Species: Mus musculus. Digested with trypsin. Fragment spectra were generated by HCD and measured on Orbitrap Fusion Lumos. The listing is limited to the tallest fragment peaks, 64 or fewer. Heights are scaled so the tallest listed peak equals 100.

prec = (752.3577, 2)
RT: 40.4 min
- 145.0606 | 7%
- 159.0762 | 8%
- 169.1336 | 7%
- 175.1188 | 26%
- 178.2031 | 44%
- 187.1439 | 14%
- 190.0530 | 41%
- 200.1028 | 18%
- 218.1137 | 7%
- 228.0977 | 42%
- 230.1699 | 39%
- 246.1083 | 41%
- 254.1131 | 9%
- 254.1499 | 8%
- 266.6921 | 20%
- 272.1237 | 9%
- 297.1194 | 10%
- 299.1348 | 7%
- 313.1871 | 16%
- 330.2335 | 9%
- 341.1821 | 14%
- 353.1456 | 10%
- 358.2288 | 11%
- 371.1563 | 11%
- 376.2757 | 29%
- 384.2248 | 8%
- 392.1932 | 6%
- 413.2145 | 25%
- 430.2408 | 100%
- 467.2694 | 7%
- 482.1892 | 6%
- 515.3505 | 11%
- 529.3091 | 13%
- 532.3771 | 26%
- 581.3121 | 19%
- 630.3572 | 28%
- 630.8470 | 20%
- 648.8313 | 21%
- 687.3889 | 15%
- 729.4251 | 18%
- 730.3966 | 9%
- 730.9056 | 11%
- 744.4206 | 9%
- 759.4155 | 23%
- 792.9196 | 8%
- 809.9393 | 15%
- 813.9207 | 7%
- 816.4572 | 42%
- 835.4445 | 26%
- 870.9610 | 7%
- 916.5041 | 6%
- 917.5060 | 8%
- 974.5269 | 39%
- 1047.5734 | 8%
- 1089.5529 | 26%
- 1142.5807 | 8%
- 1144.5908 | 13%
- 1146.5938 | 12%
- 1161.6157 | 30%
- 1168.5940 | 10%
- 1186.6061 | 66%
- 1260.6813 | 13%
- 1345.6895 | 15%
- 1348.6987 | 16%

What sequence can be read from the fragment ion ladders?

Precursor m/z 752.3577 at 2+ works out to 1502.701 Da neutral mass.

y ladder, starting at 19.018 for water plus a proton, read from the C-terminus:
y1 175.1188: +156.1010 = R
y 430.2408: +255.1220 = a gap (residues unknown)
y 529.3091: +99.0683 = V
y 630.3572: +101.0481 = T
y 729.4251: +99.0679 = V
y 816.4572: +87.0321 = S
y 917.5060: +101.0488 = T
y 974.5269: +57.0209 = G
y 1089.5529: +115.0260 = D
y 1186.6061: +97.0532 = P
How far from the last y ion to MH+? 317.10 = possibly M + W

Reading, N- to C-terminus: [317.10]PDGTSVTV[255.1220]R (unresolved stretches are given as masses).

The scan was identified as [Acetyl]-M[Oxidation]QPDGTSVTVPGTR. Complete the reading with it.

[Acetyl]-M[Oxidation]Q accounts for the 317.10 gap (calc. 317.105).
PGT accounts for the 255.1220 gap (calc. 255.122).
The peptide's calculated mass is 1502.704 Da.

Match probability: 0.99
Matched peaks: 175.1188 y1; 190.0530 b1; 228.0977 GTS-H2O internal; 246.1083 GTS internal; 254.1131 b2-CH4SO; 254.1499 VPG internal; 371.1563 PDGT internal; 413.2145 y4-NH3; 430.2408 y4; 529.3091 y5; 630.3572 y6; 648.8313 y13-H2O^2; 729.4251 y7; 816.4572 y8; 917.5060 y9; 974.5269 y10; 1089.5529 y11; 1168.5940 y12-H2O; 1186.6061 y12